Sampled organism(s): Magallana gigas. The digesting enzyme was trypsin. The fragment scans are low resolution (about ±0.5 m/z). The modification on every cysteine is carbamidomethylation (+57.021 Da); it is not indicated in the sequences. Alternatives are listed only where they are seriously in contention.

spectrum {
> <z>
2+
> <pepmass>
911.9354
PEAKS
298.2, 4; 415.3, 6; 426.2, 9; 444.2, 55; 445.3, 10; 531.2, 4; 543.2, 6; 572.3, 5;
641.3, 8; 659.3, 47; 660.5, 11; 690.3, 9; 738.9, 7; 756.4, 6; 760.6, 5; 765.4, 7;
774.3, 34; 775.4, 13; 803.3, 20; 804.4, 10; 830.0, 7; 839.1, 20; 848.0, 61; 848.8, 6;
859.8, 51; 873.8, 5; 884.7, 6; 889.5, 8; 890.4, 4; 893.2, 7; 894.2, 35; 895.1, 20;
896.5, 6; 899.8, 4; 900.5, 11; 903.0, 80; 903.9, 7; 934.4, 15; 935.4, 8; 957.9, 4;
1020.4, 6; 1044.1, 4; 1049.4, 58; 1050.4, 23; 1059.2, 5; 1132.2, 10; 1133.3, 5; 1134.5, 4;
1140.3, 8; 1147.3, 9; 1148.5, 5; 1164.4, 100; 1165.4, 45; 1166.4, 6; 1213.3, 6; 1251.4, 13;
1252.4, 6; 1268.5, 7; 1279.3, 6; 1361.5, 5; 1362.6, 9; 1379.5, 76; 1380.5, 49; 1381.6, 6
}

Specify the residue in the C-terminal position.
Lysine [K].

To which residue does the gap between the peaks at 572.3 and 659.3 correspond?
For a gap of 87.0, the match is serine (S), with residue mass 87.0.

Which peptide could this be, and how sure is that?
REEQFLMDDSKPAEK (prob. 0.99)

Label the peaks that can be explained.
415.3 is b3, 426.2 is y4-18, 444.2 is y4, 543.2 is b4, 572.3 is y5, 641.3 is y6-18, 659.3 is y6, 660.5 is y6 13C, 690.3 is b5, 756.4 is y7-18, 774.3 is y7, 803.3 is b6, 804.4 is b6 13C, 839.1 is b14^2, 889.5 is y8, 890.4 is y8 13C, 903.0 is precursor-18^2, 934.4 is b7, 935.4 is b7 13C, 1020.4 is y9, 1049.4 is b8, 1050.4 is b8 13C, 1147.3 is b9-17, 1148.5 is b9-17 13C, 1164.4 is b9, 1165.4 is b9 13C, 1251.4 is b10, 1252.4 is b10 13C, 1361.5 is b11-18, 1362.6 is b11-17, 1379.5 is b11, 1380.5 is b11 13C

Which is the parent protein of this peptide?
Uncharacterized protein (CGI_10006577, K1RC37), residues 593 to 607 (not unique: other genes encoding it, 6).

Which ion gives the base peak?
m/z 1164.4 = b9; the first 9 residues (REEQFLMDD), charge 1+.